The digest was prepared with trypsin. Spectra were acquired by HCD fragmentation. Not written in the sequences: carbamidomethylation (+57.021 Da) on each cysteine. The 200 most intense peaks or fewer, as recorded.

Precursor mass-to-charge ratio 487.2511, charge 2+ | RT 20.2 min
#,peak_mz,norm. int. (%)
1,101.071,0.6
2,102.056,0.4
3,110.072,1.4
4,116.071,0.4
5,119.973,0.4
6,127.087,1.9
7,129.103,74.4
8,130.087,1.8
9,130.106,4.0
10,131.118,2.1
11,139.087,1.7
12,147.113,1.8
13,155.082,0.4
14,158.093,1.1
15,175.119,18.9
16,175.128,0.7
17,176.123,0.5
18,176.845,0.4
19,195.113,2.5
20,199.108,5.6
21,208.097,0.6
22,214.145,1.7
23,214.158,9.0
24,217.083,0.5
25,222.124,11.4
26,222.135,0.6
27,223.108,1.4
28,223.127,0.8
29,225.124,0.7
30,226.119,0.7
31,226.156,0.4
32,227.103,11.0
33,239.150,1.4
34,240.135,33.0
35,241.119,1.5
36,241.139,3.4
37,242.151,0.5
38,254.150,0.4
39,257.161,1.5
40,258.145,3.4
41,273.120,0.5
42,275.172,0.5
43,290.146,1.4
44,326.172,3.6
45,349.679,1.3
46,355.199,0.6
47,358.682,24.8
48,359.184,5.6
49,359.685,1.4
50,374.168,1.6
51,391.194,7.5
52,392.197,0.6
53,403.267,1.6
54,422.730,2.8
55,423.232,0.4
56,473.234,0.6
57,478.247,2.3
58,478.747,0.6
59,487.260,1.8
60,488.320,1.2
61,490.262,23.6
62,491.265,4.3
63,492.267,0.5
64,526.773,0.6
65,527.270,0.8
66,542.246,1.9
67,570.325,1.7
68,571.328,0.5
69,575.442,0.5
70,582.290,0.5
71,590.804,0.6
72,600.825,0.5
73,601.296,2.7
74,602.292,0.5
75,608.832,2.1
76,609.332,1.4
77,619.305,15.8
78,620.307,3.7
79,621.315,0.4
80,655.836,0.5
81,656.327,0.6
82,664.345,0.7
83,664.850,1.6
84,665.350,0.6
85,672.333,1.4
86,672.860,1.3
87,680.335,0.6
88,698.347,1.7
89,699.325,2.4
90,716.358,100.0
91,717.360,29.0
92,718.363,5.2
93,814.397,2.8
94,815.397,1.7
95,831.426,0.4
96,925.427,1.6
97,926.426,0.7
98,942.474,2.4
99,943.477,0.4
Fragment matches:
y1	175.119
y2	290.146
y3	391.194
y4	490.262
y5	619.305
y6	716.358
y6^2	358.682
y7^2	422.730
b2	258.145
b3	355.199
y1-17	158.093
y2-17	273.120
y3-17	374.168
y4-17	473.234
y5-18	601.296
y6-18	698.347
y6-17	699.325
y6-18^2	349.679
b2-18	240.135
b2-17	241.119
a1	102.056
parent-18^2	478.247
int PE-28	199.108
int TD	217.083
int KP	226.156
int PE	227.103
int PEV	326.172
int PEVTD	542.246
y1 M+1	176.123
b2-18 M+1	241.139
y6^2 M+1	359.184
y6^2 M+2	359.685
y3 M+1	392.197
y7^2 M+1	423.232
parent-18^2 M+1	478.747
y4 M+1	491.265
y4 M+2	492.267
y5 M+1	620.307
y5 M+2	621.315
y6 M+1	717.360
y6 M+2	718.363
Assignment: EKPEVTDR
P(correct): 90%
Modified residues: none
Share of listed intensity explained: 67%
Bonds covered: 7 of 7
Order not fixed by the main ion series: none